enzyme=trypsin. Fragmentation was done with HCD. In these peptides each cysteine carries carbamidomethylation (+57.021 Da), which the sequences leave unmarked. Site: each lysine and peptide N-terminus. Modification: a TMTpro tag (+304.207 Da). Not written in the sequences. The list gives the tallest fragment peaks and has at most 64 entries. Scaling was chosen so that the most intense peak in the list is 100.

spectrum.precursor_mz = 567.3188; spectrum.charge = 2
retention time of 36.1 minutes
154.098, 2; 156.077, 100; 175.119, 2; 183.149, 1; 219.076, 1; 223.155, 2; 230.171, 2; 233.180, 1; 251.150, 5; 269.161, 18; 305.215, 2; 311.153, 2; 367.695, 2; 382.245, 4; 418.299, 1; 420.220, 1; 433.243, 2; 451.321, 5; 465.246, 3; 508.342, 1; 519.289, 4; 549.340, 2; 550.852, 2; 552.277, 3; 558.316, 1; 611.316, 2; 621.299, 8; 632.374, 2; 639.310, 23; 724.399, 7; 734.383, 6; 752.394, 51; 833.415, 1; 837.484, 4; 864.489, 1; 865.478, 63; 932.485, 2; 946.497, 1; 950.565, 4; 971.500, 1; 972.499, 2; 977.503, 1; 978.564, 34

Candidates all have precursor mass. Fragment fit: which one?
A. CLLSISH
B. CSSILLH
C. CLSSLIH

B fits best. A count of matched b and y ions gives 3 for A, 9 for B and 7 for C.

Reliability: 99%
Annotation: 156.077 (y1+), 269.161 (y2+), 382.245 (y3+), 465.246 (b1+), 552.277 (b2+), 639.310 (b3+), 752.394 (b4+), 865.478 (b5+), 978.564 (b6+), 251.150 (y2-H2O+), 621.299 (b3-H2O+), 734.383 (b4-H2O+), 611.316 (a3+), 724.399 (a4+), 837.484 (a5+), 950.565 (a6+), 558.316 (parent-H2O++), 305.215 (whole tag)